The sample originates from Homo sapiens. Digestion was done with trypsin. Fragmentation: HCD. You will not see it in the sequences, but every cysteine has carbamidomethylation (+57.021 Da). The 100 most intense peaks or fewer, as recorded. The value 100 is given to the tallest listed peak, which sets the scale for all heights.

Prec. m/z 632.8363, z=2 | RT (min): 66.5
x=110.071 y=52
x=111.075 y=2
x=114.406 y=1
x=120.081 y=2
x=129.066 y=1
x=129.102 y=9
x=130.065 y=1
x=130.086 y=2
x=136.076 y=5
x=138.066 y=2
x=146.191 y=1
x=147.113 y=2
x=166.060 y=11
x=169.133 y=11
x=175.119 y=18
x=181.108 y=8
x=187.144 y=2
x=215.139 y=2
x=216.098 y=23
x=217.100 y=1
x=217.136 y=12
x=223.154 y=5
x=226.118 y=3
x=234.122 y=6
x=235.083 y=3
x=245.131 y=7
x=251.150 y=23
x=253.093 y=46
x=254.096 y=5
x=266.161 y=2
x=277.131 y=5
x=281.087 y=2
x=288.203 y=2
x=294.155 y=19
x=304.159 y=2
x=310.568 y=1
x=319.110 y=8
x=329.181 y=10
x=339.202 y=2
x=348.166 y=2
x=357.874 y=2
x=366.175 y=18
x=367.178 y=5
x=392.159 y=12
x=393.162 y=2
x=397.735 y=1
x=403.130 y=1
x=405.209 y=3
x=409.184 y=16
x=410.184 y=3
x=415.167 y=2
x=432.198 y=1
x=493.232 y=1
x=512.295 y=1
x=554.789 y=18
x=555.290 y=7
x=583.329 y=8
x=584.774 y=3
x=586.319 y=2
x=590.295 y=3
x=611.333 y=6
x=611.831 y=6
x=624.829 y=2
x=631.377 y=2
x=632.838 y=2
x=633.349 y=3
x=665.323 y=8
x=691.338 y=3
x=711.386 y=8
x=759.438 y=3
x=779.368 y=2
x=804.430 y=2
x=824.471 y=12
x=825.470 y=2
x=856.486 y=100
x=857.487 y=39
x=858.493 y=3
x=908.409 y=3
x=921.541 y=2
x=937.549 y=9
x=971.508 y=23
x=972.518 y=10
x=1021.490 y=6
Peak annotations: 175.119 [y1 +R], 304.159 [y2 +E], 405.209 [y3 +T], 759.438 [y6 +QLL], 856.486 [y7 +P], 971.508 [y8 +D], 554.789 [y9++ +H], 294.155 [b2 +(+43.01)-IH], 409.184 [b3 +D], 129.102 [a1], 266.161 [a2], 632.838 [prec++], 187.144 [int LT-CO], 215.139 [int LT], 226.118 [int PQ], 253.093 [int HD], 339.202 [int PQL], 110.071 [imm. H], 111.075 [imm. H iso1], 254.096 [int HD iso1], 410.184 [b3 iso1], 555.290 [y9++ iso1], 857.487 [y7 iso1], 858.493 [y7 iso2], 972.518 [y8 iso1]
First choice: (+43.01)-IHDPQLLTER (99%)
Chemical formula: C54H89N17O18
Calculated mass: 1263.6571 Da
Mass error: +0.7 ppm
Matched intensity: 57%
Bonds covered: 7 of 9
Order taken from the database: Q5-L7